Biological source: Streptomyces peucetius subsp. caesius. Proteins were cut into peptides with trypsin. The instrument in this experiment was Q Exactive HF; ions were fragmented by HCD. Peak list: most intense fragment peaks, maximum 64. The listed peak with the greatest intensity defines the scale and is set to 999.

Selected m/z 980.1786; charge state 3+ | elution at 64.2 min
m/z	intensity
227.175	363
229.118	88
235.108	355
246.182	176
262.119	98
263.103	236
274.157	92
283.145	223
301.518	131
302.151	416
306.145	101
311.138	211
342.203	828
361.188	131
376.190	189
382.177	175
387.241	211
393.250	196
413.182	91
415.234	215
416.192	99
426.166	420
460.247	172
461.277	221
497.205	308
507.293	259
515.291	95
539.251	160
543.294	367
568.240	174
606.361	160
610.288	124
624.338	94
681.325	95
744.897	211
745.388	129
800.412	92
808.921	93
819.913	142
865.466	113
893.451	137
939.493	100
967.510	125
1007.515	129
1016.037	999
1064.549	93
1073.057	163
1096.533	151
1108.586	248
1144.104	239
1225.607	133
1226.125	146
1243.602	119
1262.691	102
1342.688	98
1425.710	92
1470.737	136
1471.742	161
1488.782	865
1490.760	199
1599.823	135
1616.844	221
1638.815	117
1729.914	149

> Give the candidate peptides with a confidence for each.
LLDFYAANPGFIQPESARNEVVNFVK (near certain, 99%)

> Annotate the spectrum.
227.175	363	b(2)
229.118	88	LD internal
235.108	355	YA internal
246.182	176	y(2)
262.119	98	NF internal
263.103	236	DF internal
274.157	92	?
283.145	223	FY-28 internal
301.518	131	?
302.151	416	PGF internal
306.145	101	YAA internal
311.138	211	FY internal
342.203	828	b(3)
361.188	131	VNF internal
376.190	189	LDF internal
382.177	175	FYA internal
387.241	211	?
393.250	196	y(3)
413.182	91	?
415.234	215	PGFI internal
416.192	99	NPGF internal
426.166	420	DFY internal
460.247	172	?
461.277	221	?
497.205	308	DFYA internal
507.293	259	y(4)
515.291	95	?
539.251	160	LDFY internal
543.294	367	PGFIQ internal
568.240	174	?
606.361	160	y(5)
610.288	124	?
624.338	94	?
681.325	95	?
744.897	211	y(13)(2+)
745.388	129	?
800.412	92	y(14)-17(2+)
808.921	93	y(14)(2+)
819.913	142	?
865.466	113	y(15)(2+)
893.451	137	?
939.493	100	?
967.510	125	y(17)(2+)
1007.515	129	y(18)-17(2+)
1016.037	999	y(18)(2+)
1064.549	93	y(19)-17(2+)
1073.057	163	y(19)(2+)
1096.533	151	?
1108.586	248	y(20)(2+)
1144.104	239	y(21)(2+)
1225.607	133	?
1226.125	146	?
1243.602	119	?
1262.691	102	y(11)
1342.688	98	?
1425.710	92	?
1470.737	136	?
1471.742	161	y(13)-17
1488.782	865	y(13)
1490.760	199	?
1599.823	135	y(14)-17
1616.844	221	y(14)
1638.815	117	?
1729.914	149	y(15)

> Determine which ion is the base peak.
m/z 1016.037 is due to y(18)(2+), that is, the last 18 residues (PGFIQPESARNEVVNFVK), charge 2+.

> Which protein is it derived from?
Methionine--tRNA ligase (metG, A0ABY6I8N3), residues 185 to 210.

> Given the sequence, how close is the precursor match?
Since the calculated m/z is 980.1748, the error works out to +3.9 ppm.

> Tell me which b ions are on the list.
b2 and b3.